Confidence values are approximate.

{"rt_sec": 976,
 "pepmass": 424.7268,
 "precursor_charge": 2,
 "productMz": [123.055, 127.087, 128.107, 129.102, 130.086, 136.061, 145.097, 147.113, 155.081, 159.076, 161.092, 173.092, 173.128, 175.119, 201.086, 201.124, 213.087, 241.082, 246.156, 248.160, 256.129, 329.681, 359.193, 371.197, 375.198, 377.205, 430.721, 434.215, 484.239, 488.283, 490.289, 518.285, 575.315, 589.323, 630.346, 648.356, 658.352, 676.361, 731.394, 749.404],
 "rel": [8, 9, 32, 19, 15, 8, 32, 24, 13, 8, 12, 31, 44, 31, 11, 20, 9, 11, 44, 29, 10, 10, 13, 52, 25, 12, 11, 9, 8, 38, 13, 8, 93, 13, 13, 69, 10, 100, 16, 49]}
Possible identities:
1. ATTSLEAR, confident, 99%
Theoretical neutral mass: 847.4399 Da
Error: -1.1 ppm
Explained intensity: 52%
Backbone bonds with an ion: 6 of 7
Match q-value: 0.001
Observed mass: 847.439 Da
Fragment assignments: y1 at 175.119 | y2 at 246.156 | y3 at 375.198 | y4 at 488.283 | y5 at 575.315 | y6 at 676.361 | b2 at 173.092 | y6-H2O at 658.352 | y6-H2O++ at 329.681 | b2-H2O at 155.081 | b3-H2O at 256.129 | a2 at 145.097 | internal SL-CO at 173.128 | internal EA at 201.086 | internal SL at 201.124

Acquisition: Cleaved with trypsin. The instrument was Q Exactive HF, and the fragmentation method was HCD.